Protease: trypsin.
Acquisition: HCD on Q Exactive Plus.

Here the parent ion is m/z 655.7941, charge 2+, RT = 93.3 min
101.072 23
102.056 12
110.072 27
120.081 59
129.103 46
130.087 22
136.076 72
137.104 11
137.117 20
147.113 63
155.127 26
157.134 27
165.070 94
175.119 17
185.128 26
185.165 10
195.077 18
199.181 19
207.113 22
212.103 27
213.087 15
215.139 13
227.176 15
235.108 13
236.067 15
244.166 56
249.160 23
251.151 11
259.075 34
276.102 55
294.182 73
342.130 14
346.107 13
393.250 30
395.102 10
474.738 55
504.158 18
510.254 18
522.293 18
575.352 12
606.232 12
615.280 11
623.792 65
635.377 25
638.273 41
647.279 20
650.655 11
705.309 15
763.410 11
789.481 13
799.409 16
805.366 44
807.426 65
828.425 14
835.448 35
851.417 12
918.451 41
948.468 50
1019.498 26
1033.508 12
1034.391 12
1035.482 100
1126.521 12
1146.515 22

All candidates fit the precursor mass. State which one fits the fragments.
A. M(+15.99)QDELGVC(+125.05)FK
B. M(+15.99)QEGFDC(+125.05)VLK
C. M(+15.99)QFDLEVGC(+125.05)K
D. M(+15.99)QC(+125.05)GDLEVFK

D, which is M(+15.99)QC(+125.05)GDLEVFK. Matching b and y ions: 4 for A, 3 for B, 3 for C and 9 for D.

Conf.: confident, 99%
Marked peaks:
* 101.072 = Q immonium
* 102.056 = E immonium
* 120.081 = F immonium
* 129.103 = y1-H2O
* 130.087 = y1-NH3
* 147.113 = y1
* 212.103 = b2-CH4SO
* 259.075 = b2-NH3
* 276.102 = b2
* 294.182 = y2
* 393.250 = y3
* 504.158 = b3
* 522.293 = y4
* 623.792 = parent-CH4SO^2+
* 635.377 = y5
* 647.279 = parent-NH3^2+
* 807.426 = y7
* 1035.482 = y8
* 1146.515 = y9-NH3